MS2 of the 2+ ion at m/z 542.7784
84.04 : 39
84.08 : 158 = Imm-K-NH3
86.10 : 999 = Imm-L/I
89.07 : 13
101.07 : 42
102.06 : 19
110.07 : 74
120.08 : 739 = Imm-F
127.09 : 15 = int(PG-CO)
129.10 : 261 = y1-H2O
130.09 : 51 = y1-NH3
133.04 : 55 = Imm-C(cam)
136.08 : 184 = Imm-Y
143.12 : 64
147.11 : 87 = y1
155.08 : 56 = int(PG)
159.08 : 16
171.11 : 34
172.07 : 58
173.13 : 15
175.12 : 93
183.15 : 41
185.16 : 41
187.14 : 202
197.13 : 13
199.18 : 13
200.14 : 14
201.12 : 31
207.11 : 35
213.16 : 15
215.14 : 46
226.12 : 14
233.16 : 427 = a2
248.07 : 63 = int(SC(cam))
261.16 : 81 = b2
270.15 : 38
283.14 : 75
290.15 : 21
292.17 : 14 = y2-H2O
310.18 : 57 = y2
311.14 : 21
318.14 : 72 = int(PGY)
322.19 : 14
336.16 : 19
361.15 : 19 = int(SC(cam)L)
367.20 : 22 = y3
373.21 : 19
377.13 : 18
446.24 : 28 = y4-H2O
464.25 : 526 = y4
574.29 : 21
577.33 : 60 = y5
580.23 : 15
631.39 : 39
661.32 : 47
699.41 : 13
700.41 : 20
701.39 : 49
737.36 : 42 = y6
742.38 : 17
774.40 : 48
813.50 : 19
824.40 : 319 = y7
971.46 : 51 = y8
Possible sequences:
* LFSC(cam)LPGYK [very high, 99%]
Mass error: -0.1 ppm | Protein: Uncharacterized protein (DPMN_012695, A0A9D4N6H0) | Taxon: Dreissena polymorpha

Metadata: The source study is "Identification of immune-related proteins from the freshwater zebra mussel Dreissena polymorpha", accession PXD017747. Organism of origin: Dreissena polymorpha. Proteins were subjected to digestion with trypsin. The peptides were measured on Q Exactive HF.